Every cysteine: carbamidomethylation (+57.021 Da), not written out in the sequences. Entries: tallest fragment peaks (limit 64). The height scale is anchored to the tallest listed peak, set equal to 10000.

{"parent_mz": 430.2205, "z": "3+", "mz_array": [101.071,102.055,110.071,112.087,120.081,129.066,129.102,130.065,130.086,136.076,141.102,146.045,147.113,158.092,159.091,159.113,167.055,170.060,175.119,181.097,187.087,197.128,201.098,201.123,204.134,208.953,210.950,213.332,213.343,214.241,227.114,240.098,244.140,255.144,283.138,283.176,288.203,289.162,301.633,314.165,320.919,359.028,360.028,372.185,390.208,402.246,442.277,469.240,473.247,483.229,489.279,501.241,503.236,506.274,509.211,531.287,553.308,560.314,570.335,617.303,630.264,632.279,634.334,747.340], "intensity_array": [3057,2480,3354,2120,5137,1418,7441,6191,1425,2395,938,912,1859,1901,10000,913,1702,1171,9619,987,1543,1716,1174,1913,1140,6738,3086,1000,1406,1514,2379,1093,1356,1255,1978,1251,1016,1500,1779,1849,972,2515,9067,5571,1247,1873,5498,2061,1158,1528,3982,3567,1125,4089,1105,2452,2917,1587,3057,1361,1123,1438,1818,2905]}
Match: KGDAPWQAM[Oxidation]LR
Estimated confidence: secure, 99%
Mods: oxidation on M9
Elemental formula: C56H89N17O16S
Calculated mass: 1287.6394 Da
Share of listed intensity explained: 32%
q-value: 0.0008
What each peak is: imm Q 101.071; imm R-NH3 112.087; y1-NH3 158.092; imm W 159.091; y1 175.119; b3-H2O 283.138; y2 288.203; b4 372.185; y4-CH4SO 442.277; b5 469.240; y4 506.274; y5-CH4SO 570.335; y5-NH3 617.303; y5 634.334

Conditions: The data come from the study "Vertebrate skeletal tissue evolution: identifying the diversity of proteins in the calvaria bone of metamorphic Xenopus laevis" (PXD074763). The analysed material came from Xenopus laevis. Recorded for this sample: material: calvaria bone (frontoparietal); time: stage NF60 (metamorphic tadpole). Proteins were subjected to digestion with trypsin. MS instrument: Q Exactive HF-X. The software merged each recognised isotope cluster into one peak at charge 1.